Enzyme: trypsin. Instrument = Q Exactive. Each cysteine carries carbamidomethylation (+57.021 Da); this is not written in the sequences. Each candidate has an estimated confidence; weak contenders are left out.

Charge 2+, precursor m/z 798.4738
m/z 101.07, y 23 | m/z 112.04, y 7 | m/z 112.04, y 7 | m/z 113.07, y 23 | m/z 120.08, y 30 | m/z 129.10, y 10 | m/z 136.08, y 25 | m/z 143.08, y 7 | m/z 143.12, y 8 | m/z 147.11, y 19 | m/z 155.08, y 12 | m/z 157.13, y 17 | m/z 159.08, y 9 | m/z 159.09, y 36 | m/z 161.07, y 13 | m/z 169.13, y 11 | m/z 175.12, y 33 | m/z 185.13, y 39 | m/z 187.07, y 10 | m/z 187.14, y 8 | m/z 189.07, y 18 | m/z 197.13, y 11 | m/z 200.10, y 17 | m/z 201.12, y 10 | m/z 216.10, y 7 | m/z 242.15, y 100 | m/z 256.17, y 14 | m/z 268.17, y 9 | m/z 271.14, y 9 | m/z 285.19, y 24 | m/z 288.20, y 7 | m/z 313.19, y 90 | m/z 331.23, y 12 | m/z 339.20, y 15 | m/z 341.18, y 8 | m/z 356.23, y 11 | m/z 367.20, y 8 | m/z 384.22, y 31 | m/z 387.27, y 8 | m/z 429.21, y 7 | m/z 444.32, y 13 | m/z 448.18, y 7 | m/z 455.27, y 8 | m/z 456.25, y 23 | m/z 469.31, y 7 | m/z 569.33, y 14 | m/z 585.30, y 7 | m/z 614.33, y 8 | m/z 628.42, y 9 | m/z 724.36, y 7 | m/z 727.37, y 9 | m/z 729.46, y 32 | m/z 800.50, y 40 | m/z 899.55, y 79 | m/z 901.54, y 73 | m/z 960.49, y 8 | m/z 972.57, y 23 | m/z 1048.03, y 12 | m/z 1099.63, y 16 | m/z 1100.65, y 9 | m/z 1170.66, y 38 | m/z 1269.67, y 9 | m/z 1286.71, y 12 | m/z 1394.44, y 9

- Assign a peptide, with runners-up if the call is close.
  {"AGIAIAAEPSLSAILAK": "almost certain, 99%"}

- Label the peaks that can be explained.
  a2 at 101.07, y1-H2O at 129.10, y1 at 147.11, y2-NH3 at 201.12, b3 at 242.15, int. AIA at 256.17, a4 at 285.19, b4 at 313.19, y3 at 331.23, y4 at 444.32, int. PSLSA at 456.25, int. PSLSAI at 569.33, y9 at 899.55, y11 at 1099.63, y12 at 1170.66

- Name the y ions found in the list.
  y1, y3, y4, y9, y11 and y12.

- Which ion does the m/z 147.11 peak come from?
  The identity of the m/z 147.11 peak is y1: the last residue (K), charge 1+.

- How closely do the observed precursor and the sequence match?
  Taking 798.4720 as the calculated m/z, the error equals +2.3 ppm.

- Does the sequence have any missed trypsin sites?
  None were missed.